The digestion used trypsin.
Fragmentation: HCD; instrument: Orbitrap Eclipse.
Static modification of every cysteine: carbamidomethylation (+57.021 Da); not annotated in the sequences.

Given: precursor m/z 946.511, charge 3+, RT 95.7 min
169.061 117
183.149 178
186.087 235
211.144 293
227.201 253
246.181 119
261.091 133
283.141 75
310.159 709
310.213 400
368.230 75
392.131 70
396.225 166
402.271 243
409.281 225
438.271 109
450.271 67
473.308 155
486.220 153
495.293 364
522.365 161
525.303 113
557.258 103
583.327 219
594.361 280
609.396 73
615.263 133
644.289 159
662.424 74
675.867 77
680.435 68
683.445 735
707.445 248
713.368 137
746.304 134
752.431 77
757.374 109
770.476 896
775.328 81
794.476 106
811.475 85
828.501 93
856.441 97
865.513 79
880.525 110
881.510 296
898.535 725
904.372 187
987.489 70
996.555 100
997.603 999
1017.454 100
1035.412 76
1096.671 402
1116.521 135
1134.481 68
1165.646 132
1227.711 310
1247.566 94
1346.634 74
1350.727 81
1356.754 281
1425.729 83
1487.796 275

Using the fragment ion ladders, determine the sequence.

The precursor at m/z 946.511 with charge 3+ has a neutral mass of 2836.511 Da.

y ions: C-terminus first, starting mass water plus a proton (19.018):
y2 246.181: +227.163 = tentatively K + V, order unknown
y 402.271: +156.090 = tentatively R, or G + V, order unknown
y 473.308: +71.037 = A
y 683.445: +210.137 = tentatively L/I + P, order unknown
y 770.476: +87.031 = S
y 898.535: +128.059 = Q
y 997.603: +99.068 = V
y 1096.671: +99.068 = V
y 1227.711: +131.040 = M
y 1356.754: +129.043 = E
y 1487.796: +131.042 = M
Between the last y ion and the whole peptide (MH+): 1349.72 = a stretch that the mass alone does not identify

The b series is read from the N-terminus and starts from a proton (1.007):
b2 186.087: +185.080 = tentatively A + N, or G + Q, order unknown
b3 283.141: +97.054 = P
b4 396.225: +113.084 = L/I
b5 495.293: +99.068 = V
b6 594.361: +99.068 = V
b7 707.445: +113.084 = L/I
b8 794.476: +87.031 = S
b9 865.513: +71.037 = A
b10 996.555: +131.042 = M
b11 1350.727: +354.172 = K(+226.08)

These singly charged ions give only part of the sequence: [gap 185.080]PLVVLSAMK[Biotin]MEMVVQS[gap 210.137]A[gap 156.090][gap 227.163]. Read L as L or I.

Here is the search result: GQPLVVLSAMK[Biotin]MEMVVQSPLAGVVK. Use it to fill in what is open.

GQ weighs 185.080, for the gap of 185.080.
PL weighs 210.137, for the gap of 210.137.
GV weighs 156.090, for the gap of 156.090.
VK weighs 227.163, for the gap of 227.163.
Its calculated mass is 2836.509 Da, and the precursor gives 2836.511.

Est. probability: 0.90
Peaks accounted for: 246.18 y2, 402.27 y4, 473.31 y5, 683.45 y7, 770.48 y8, 898.54 y9, 997.60 y10, 1096.67 y11, 1227.71 y12, 1356.75 y13, 1487.80 y14, 186.09 b2, 283.14 b3, 396.23 b4, 495.29 b5, 594.36 b6, 707.45 b7, 794.48 b8, 865.51 b9, 996.56 b10, 1350.73 b11, 675.87 b11²⁺, 880.53 y9-H2O, 881.51 y9-NH3, 169.06 b2-NH3, 368.23 a4, 183.15 internal-PL-CO, 211.14 internal-PL, 261.09 internal-ME, 310.21 internal-PLV, 392.13 internal-MEM, 409.28 internal-PLVV, 438.27 internal-QPLV, 486.22 internal-MK[Biotin], 522.37 internal-PLVVL, 557.26 internal-AMK[Biotin], 609.40 internal-PLVVLS, 615.26 internal-K[Biotin]ME, 644.29 internal-SAMK[Biotin], 746.30 internal-MK[Biotin]ME